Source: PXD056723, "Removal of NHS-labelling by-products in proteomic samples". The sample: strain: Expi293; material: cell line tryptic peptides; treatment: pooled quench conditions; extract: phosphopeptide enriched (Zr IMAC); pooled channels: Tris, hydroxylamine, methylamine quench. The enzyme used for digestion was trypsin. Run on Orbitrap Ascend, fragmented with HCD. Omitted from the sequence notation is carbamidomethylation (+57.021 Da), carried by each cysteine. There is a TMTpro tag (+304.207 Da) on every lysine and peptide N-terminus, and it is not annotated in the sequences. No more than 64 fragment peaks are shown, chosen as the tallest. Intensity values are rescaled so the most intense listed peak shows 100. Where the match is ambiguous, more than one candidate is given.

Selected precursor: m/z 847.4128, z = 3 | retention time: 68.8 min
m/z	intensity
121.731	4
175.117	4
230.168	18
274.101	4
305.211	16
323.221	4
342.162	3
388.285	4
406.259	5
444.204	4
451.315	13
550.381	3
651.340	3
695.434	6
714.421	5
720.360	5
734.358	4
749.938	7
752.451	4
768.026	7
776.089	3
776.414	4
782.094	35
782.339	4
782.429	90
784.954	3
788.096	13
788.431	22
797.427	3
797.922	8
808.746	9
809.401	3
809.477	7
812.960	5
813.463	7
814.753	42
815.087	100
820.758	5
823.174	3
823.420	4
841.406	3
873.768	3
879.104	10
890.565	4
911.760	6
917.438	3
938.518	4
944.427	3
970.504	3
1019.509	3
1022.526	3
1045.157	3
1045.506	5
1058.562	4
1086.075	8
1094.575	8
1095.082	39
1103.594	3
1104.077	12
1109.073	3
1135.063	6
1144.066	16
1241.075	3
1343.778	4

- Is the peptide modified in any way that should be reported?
  Yes, this peptide has phosphorylation on S5 and phosphorylation on S7.

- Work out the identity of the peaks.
  451.315 (y1); 695.434 (y3); 752.451 (y4); 809.477 (y5); 938.518 (y6); 714.421 (y8++); 749.938 (y9++); 406.259 (b1); 651.340 (b4); 812.960 (y11-H3PO4++); 720.360 (b5-H3PO4); 814.753 (precursor-H3PO4+++); 841.406 (precursor-H2O+++); 305.211 (tag ion); 813.463 (y11-H3PO4++ M+1); 815.087 (precursor-H3PO4+++ M+1)

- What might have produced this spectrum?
  1. TGMGS(ph)GS(ph)AGKEGGPFK (prob. 99%)

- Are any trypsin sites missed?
  missed=1; after K10.